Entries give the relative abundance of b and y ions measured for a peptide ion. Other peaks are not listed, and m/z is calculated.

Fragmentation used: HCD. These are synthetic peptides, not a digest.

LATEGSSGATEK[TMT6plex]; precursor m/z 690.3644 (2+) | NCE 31
185.13	29	b2+
286.18	20	b3+
376.28	35	y1+
415.22	5	b4+
454.75	4	y7++
472.24	4	b5+
483.26	10	y8++
505.32	34	y2+
547.78	10	y9++
598.30	34	y10++
606.37	84	y3+
677.40	38	y4+
703.33	3	b8+
734.42	100	y5+
774.36	3	b9+
821.46	80	y6+
908.49	53	y7+
965.51	95	y8+
1094.55	25	y9+
1195.60	12	y10+

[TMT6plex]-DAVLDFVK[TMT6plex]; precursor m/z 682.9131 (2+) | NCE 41
345.20	94	b1+
376.28	74	y1+
416.23	100	b2+
475.34	24	y2+
515.30	69	b3+
622.41	46	y3+
628.39	20	b4+
737.44	16	y4+
743.41	83	b5+
850.52	14	y5+
890.48	18	b6+
949.59	4	y6+
989.55	6	b7+
1020.63	6	y7+

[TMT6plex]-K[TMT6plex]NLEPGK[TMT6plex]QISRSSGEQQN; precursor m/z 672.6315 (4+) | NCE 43
133.06	39	y1+
261.12	7	y2+
294.22	17	b1++
351.24	34	b2++
407.78	32	b3++
472.30	100	b4++
485.65	8	b7+++
520.83	5	b5++
528.33	16	b8+++
549.34	2	b6++
566.03	12	b9+++
587.43	7	b1+
595.04	6	b10+++
701.47	9	b2+
705.09	3	b13+++
724.10	6	b14+++
727.97	3	b7++
767.12	20	b15+++
809.80	11	b16+++
872.96	12	y14++
943.60	19	b4+

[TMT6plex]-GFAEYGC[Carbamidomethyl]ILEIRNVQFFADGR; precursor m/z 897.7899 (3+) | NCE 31
175.12	5	y1+
232.14	86	y2+
287.19	3	b1+
434.26	5	b2+
505.30	3	b3+
634.34	11	b4+
661.85	30	y11++
797.40	3	b5+
819.93	5	b12++
854.42	5	b6+
926.48	3	b14++
939.47	3	y8+
947.98	3	y16++
990.51	11	b15++
1014.46	8	b7+
1029.51	11	y17++
1053.51	8	y9+
1064.05	8	b16++
1094.04	3	y18++
1127.54	8	b8+
1129.55	8	y19++
1137.58	8	b17++
1173.10	5	b18++
1203.09	3	y20++
1230.61	100	b19++
1240.62	5	b9+
1259.13	5	b20++
1369.67	14	b10+

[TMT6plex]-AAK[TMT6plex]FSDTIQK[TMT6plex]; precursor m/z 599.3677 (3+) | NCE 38
301.21	14	b1+
365.25	13	b3++
372.24	7	b2+
376.28	24	y1+
438.79	8	b4++
482.31	9	b5++
504.33	31	y2+
539.82	100	b6++
590.34	25	b7++
617.42	8	y3+
646.88	11	b8++
710.91	8	b9++
712.93	3	y8++
718.47	24	y4+
729.50	1	b3+
748.45	8	y9++
833.49	3	y5+
920.53	5	y6+
1067.59	3	y7+
1078.63	3	b6+
1179.68	1	b7+
1292.76	1	b8+

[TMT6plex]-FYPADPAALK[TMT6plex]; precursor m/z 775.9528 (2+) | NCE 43
376.28	49	y1+
377.24	100	b1+
489.36	24	y2+
540.30	48	b2+
560.40	21	y3+
631.43	8	y4+
637.35	4	b3+
708.39	6	b4+
728.49	75	y5+
823.42	36	b5+
843.51	5	y6+
991.51	3	b7+
1011.60	7	y8+

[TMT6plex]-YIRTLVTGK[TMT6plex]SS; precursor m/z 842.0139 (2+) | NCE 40
393.23	100	b1+
506.32	44	b2+
550.34	10	y3+
607.36	45	y4+
645.90	19	y10++
662.42	37	b3+
708.41	56	y5+
745.98	53	b9++
763.47	34	b4+
789.49	30	b10++
807.48	28	y6+
876.55	15	b5+
920.56	26	y7+
975.62	15	b6+
1021.61	32	y8+
1133.69	17	b8+

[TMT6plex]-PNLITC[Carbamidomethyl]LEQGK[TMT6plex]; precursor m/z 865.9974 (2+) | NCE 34
327.22	1	b1+
376.28	38	y1+
433.30	51	y2+
441.27	69	b2+
554.35	100	b3+
561.36	44	y3+
667.43	64	b4+
690.40	31	y4+
768.48	29	b5+
803.48	21	y5+
928.51	29	b6+
963.51	31	y6+
1041.60	20	b7+
1064.56	66	y7+
1170.64	29	b8+
1177.64	27	y8+
1290.73	9	y9+
1298.70	14	b9+
1355.72	5	b10+
1404.77	7	y10+

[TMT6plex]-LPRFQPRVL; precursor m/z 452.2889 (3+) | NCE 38
132.10	15	y1+
231.17	9	y2+
242.67	4	y4++
298.71	32	b3++
343.25	100	b1+
372.24	14	b4++
387.27	5	y3+
436.27	80	b5++
440.31	2	b2+
484.32	80	y4+
484.80	18	b6++
506.81	36	y8++
562.85	1	b7++
612.38	15	y5+
743.48	2	b4+
759.45	20	y6+

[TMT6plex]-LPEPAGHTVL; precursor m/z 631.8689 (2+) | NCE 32
231.17	2	y2+
332.22	1	y3+
343.25	25	b1+
466.26	66	b7++
469.28	4	y4+
516.79	100	b8++
526.30	2	y5+
566.32	17	b9++
569.35	20	b3+
694.39	4	y7+
737.44	10	b5+
794.46	34	b6+
920.48	4	y9+
931.52	4	b7+

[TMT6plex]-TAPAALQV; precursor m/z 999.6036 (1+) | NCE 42
246.14	2	y2+
331.22	100	b1+
402.26	73	b2+
499.31	13	b3+
570.34	46	b4+
641.38	23	b5+
754.47	3	b6+